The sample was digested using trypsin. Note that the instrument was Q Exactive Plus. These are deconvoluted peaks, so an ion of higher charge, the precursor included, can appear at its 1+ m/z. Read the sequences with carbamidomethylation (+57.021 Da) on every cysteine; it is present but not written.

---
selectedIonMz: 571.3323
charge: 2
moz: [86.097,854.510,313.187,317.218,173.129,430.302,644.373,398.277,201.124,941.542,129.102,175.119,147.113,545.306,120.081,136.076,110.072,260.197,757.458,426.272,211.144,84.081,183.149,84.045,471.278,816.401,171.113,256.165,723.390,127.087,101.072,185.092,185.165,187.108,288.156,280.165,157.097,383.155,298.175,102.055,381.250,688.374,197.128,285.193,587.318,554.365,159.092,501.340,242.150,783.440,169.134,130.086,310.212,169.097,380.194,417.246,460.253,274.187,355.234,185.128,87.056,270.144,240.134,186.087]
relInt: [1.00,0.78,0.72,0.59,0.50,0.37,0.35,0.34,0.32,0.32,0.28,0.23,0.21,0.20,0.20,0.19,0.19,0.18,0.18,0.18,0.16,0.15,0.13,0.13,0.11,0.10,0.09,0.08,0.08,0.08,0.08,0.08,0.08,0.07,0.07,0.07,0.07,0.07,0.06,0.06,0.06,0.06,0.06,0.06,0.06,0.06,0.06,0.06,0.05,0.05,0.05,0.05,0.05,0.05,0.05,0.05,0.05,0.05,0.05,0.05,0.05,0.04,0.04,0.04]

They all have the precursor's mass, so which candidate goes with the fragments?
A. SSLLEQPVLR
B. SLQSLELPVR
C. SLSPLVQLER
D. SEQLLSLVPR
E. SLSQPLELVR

Choice C, SLSPLVQLER. Series b and y, matched ions: 3 for A, 5 for B, 10 for C, 1 for D and 7 for E.

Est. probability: 99%
Marked peaks:
immonium E-H2O	84.045
immonium L/I	86.097
immonium Q	101.072
immonium E	102.055
a2	173.129
y1	175.119
b2	201.124
b3-H2O	270.144
internal-LSP-H2O	280.165
b3	288.156
internal-LSP	298.175
internal-PLV	310.212
y3	417.246
y8 2+	471.278
y4	545.306
y5	644.373
y6	757.458
y7	854.510
y8	941.542